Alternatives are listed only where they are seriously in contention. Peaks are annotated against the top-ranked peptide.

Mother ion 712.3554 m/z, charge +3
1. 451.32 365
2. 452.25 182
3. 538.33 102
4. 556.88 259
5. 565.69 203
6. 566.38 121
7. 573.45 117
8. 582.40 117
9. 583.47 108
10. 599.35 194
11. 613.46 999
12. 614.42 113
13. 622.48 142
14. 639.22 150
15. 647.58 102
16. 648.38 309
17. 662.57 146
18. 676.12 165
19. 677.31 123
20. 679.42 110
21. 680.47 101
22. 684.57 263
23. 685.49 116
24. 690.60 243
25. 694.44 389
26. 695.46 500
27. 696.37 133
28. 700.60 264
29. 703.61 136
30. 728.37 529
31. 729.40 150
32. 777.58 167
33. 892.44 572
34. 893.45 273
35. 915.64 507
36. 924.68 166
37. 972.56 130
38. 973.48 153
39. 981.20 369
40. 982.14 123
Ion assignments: 648.38 y5, 892.44 y7 +DE, 582.40 y10^2 +GTI, 599.35 b2 +[+304.2071]-M[+15.9949]F, 728.37 b3 +E, 972.56 b5 +PF, 622.48 b8^2 +GTI, 924.68 b13^2, 981.20 b14^2 +L, 556.88 b7-18^2, 613.46 b8-18^2, 915.64 b13-18^2, 729.40 b3 13C, 893.45 y7 13C
Peptide candidates:
1. [+304.2071]-M[+15.9949]FEPFGTIDEC[+57.0215]TVLR - 99%
Mods: a TMTpro tag on the N-terminus, oxidation on M1 and carbamidomethylation on C11 | Precursor error: +2.1 ppm | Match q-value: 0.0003 | Protein match: CUGBP Elav-like family member 3 (CELF3, Q5SZQ8) | Location: 114-128 | Species: Homo sapiens | Order taken from the database: M1-F2, P4-F5, G6-I8, D9-E10, C11-V13

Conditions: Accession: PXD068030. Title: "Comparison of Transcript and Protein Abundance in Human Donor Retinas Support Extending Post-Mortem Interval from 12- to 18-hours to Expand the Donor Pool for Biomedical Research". The analysed material came from Homo sapiens. Sample conditions: material: retina (macular punch inferior to fovea); mixed in multiplex: post-mortem interval 12 h and 18 h, 7 donors; fraction: high pH fraction 23% acetonitrile. Enzymatic digestion was performed using trypsin. Precursors were fragmented using CID; instrument: Orbitrap Eclipse. Low-resolution MS/MS; allow 0.5 m/z on fragment masses.